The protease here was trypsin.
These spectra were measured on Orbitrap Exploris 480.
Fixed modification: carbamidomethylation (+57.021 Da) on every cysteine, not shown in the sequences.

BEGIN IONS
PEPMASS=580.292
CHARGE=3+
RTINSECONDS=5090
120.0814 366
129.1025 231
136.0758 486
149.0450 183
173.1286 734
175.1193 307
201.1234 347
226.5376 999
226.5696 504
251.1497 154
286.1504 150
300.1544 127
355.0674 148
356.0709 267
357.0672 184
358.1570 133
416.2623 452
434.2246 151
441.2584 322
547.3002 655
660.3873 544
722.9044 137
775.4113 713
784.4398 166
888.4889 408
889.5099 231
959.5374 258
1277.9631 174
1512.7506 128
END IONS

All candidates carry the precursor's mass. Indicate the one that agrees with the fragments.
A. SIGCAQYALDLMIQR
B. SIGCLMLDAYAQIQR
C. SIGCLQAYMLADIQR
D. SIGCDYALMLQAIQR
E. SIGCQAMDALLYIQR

Choice A (SIGCAQYALDLMIQR).

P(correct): 99%
Explained peaks: 136.0758 (imm(Y)), 173.1286 (a2), 175.1193 (y1), 201.1234 (b2), 286.1504 (y2-NH3), 300.1544 (int. ALD), 416.2623 (y3), 547.3002 (y4), 660.3873 (y5), 775.4113 (y6), 888.4889 (y7), 959.5374 (y8)